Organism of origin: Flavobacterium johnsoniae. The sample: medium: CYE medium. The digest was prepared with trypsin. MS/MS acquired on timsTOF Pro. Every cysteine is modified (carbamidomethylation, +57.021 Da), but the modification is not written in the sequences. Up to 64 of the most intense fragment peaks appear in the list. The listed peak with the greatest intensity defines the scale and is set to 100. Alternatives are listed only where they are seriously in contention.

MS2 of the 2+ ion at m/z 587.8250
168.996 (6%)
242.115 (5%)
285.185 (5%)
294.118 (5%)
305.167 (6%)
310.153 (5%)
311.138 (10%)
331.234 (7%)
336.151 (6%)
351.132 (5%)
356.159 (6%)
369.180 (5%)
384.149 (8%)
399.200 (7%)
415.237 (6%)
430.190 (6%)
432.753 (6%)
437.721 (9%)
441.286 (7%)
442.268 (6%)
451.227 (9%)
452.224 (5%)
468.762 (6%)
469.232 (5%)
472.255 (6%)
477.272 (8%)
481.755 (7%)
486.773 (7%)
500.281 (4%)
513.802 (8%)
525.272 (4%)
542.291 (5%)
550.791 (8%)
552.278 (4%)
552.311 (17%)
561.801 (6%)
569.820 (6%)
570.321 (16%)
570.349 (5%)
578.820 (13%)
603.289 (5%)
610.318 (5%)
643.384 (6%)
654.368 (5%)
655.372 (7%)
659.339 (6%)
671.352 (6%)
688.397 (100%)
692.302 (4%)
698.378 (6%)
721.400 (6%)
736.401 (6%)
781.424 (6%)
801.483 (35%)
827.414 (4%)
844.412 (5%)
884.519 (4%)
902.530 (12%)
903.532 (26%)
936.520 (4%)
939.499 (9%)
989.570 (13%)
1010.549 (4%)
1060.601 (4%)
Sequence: GGASTLTQQLAK
Confidence in the match: 99%
Lower-ranked matches: n/a
Elemental formula: C49H87N15O18; Mass error: +0.1 ppm; Intensity explained: 42%; Cleavages seen: 6 of 11; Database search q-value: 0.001; Neutral mass: 1173.635 Da; Termini: one end was not made by the enzyme; Residues whose order the peaks leave open: T7-Q9, L10-K12
Peak assignments: 331.234 [y3]; 356.159 [b5-H2O]; 442.268 [y4-NH3]; 486.773 [y9-NH3²⁺]; 570.321 [y5-NH3]; 578.820 [precursor-H2O²⁺]; 688.397 [y6]; 801.483 [y7]; 844.412 [b9]; 884.519 [y8-H2O]; 902.530 [y8]; 939.499 [b10-H2O]; 989.570 [y9]; 1060.601 [y10]